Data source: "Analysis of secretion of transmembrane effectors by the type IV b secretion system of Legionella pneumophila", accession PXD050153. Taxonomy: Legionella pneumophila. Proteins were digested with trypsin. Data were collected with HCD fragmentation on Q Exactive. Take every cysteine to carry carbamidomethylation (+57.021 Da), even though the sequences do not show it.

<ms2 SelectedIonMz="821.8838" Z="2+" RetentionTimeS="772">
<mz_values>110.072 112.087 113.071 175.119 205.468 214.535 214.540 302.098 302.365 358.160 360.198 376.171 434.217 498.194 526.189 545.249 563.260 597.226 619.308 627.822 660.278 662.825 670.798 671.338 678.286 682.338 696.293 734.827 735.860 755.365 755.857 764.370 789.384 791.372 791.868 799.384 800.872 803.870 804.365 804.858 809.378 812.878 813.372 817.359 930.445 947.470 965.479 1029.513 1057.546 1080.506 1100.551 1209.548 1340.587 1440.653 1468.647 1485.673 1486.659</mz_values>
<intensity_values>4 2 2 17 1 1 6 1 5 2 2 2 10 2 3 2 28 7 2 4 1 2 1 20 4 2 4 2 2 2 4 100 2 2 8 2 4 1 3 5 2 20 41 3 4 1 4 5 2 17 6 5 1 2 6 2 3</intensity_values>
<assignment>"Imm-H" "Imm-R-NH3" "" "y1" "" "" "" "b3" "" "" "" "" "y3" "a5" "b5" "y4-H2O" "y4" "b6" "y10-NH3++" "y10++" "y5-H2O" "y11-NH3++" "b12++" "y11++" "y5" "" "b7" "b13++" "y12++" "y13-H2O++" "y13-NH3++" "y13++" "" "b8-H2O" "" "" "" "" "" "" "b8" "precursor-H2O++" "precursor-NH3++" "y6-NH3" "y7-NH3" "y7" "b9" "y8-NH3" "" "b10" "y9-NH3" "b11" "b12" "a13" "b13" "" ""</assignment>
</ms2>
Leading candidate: DGESHAVIRDEMQR
How sure: 0.99
Competing matches: none in contention
Modified residues: none | Elemental formula: C65H107N23O25S | Monoisotopic mass: 1641.7529 Da | Precursor mass error: +0.1 ppm | Explained intensity: 86% | Order not shown by the fragments: none